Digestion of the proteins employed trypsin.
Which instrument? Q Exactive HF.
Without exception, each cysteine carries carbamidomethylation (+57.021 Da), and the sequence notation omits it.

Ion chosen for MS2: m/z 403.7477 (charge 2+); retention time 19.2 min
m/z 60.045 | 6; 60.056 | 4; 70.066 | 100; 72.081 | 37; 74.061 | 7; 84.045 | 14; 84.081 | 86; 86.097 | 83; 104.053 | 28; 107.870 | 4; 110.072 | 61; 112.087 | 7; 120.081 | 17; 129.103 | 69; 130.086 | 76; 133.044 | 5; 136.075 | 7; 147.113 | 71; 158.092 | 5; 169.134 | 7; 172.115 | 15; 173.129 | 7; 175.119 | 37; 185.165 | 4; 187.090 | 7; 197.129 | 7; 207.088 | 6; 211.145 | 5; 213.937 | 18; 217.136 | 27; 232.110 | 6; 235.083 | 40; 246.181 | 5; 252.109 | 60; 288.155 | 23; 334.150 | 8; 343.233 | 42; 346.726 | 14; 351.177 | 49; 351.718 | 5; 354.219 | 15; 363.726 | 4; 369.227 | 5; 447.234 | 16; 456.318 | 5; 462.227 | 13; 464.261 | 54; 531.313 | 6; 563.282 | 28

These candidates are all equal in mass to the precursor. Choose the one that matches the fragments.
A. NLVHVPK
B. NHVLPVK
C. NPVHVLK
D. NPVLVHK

(B)
b and y ions matched in the spectrum: 4 for A, 8 for B, 2 for C and 2 for D.

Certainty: confident, 99%
Peaks accounted for: 70.066: P immonium | 72.081: V immonium | 84.081: K-17 immonium | 86.097: L/I immonium | 110.072: H immonium | 129.103: y1-18 | 130.086: y1-17 | 147.113: y1 | 169.134: PV-28 internal | 197.129: PV internal | 211.145: LP internal | 235.083: b2-17 | 246.181: y2 | 252.109: b2 | 334.150: b3-17 | 343.233: y3 | 346.726: y6^2 | 351.177: b3 | 447.234: b4-17 | 456.318: y4 | 464.261: b4